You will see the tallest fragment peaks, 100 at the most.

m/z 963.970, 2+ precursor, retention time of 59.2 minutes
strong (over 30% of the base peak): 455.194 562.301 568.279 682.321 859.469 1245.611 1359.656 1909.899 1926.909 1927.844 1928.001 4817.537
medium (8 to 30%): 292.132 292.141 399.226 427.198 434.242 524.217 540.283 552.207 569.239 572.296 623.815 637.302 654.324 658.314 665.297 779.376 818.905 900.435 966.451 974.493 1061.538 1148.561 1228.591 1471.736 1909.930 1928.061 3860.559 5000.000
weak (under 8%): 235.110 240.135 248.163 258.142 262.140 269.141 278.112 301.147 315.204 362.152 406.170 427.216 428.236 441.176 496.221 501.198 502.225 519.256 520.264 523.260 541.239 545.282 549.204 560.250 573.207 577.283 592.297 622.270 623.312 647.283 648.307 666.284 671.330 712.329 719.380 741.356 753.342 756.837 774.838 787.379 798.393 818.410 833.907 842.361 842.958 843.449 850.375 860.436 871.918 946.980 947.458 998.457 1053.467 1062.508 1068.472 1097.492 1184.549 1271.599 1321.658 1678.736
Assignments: {"248.163": "y2", "292.132": "b3", "427.198": "a4", "434.242": "y3", "455.194": "b4", "540.283": "a5", "545.282": "y4-NH3", "562.301": "y4", "568.279": "b5", "623.312": "y11^2", "623.815": "y11^2 13C", "654.324": "a6", "665.297": "b6-NH3", "671.330": "y12-H2O^2", "682.321": "b6", "779.376": "b7", "818.410": "y14^2", "859.469": "y7", "974.493": "y8", "1061.538": "y9", "1068.472": "b10", "1148.561": "y10", "1228.591": "y11-NH3", "1245.611": "y11", "1359.656": "y12"}
Peptide call: GAYYINPSSDPTVQWTK (0.99)
PTMs: none; Elemental formula: C88H127N21O28; Intensity explained: 45%; Cleavages seen: 11 of 16; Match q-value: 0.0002; Observed mass: 1925.925 Da

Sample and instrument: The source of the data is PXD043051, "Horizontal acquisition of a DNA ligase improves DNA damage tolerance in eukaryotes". The analysed material came from Adineta vaga. Peptides were generated by digestion with trypsin. Which instrument? timsTOF Pro.